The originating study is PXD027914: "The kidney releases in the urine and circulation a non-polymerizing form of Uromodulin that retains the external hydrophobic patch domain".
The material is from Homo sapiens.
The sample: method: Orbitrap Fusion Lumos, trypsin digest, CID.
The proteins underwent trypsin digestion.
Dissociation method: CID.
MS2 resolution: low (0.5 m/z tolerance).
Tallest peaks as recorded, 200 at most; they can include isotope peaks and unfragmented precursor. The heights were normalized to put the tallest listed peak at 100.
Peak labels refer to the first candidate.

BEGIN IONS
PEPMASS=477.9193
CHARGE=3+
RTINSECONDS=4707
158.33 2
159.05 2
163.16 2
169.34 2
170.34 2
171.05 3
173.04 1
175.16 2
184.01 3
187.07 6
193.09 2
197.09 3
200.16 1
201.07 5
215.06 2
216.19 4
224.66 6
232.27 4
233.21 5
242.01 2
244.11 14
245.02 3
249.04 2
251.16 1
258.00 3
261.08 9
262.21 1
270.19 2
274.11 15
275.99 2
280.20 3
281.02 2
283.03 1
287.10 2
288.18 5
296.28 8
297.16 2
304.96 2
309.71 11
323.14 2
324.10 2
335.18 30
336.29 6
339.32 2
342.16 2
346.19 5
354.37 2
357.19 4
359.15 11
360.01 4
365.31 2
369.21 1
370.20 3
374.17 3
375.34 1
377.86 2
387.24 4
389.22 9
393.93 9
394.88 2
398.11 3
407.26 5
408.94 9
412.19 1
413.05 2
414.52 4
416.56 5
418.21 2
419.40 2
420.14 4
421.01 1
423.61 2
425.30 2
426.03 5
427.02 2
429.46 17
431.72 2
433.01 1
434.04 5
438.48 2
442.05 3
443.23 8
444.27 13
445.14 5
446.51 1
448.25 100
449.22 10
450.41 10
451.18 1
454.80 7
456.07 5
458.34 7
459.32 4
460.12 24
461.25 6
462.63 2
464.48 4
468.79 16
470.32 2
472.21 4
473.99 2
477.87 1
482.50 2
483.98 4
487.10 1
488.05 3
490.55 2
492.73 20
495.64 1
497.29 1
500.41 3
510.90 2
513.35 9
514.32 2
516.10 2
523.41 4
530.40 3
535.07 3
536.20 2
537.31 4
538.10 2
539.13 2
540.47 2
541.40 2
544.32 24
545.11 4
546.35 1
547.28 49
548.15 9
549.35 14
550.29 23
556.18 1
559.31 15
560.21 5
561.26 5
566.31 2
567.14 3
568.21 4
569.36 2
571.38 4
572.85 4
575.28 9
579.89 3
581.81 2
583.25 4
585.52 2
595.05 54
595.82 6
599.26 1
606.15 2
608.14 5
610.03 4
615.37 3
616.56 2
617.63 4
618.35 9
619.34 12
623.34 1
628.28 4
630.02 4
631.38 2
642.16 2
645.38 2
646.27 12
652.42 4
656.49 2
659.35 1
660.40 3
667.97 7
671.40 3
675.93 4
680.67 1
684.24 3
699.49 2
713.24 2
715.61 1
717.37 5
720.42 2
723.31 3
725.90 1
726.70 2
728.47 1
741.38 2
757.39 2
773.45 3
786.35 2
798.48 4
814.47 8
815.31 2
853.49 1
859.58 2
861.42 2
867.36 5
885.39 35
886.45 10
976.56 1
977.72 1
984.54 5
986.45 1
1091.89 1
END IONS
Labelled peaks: 159.05 is W immonium | 244.11 is b2 | 274.11 is y4(2+) | 309.71 is y5(2+) | 335.18 is y2 | 359.15 is b3 | 443.23 is b8(2+) | 444.27 is a4 | 448.25 is y3 | 449.22 is y3 13C | 472.21 is b4 | 492.73 is b9(2+) | 547.28 is y4 | 548.15 is y4 13C | 549.35 is b10(2+) | 595.05 is y10(2+) | 618.35 is y5 | 717.37 is y6 | 885.39 is b8 | 886.45 is b8 13C | 984.54 is b9
Hits:
- GWDIKDVAVLC(cam)R (99%)
Theoretical neutral mass: 1430.7340 Da
Error: +1.4 ppm
Source protein: CD5 antigen-like (CD5L, O43866)
Residues: 52-63
Specificity: one end was not made by the enzyme
Stretches of unproven order: G1-W2, K5-D6, C11-R12